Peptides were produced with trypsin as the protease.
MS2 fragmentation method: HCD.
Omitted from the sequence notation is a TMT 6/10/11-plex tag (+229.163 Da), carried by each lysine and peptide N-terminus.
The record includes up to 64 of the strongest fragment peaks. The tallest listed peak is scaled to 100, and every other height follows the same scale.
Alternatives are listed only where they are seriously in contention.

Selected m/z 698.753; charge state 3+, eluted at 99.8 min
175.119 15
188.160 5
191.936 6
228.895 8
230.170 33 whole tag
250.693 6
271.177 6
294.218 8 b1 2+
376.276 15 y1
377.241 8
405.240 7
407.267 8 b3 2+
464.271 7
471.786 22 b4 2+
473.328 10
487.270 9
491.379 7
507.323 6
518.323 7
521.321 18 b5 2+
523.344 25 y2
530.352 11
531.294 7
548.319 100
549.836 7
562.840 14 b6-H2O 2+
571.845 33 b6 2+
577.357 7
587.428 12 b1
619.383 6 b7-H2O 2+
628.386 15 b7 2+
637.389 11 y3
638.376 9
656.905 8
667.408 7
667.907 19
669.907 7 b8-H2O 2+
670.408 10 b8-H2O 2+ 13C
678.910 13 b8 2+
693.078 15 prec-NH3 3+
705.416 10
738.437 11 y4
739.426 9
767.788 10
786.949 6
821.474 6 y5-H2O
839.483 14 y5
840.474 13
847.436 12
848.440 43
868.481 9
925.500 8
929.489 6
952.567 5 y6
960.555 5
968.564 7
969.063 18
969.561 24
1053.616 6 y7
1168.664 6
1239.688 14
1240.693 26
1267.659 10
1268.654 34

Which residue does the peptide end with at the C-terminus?
It is lysine (K).

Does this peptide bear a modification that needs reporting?
No, none to report.

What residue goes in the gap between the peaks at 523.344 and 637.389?
Delta = 114.045; match: asparagine (N) (residue mass 114.043).

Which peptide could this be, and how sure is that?
KPEEVTLTTNFK, probability 99%
Likely co-fragmented peptide: FSIQYGPK, 2+, precursor 699.41. Ions: 464.271 [b2], 473.328 [y2], 530.352 [y3], 577.357 [b3], 705.416 [b4], 868.481 [b5], 925.500 [b6]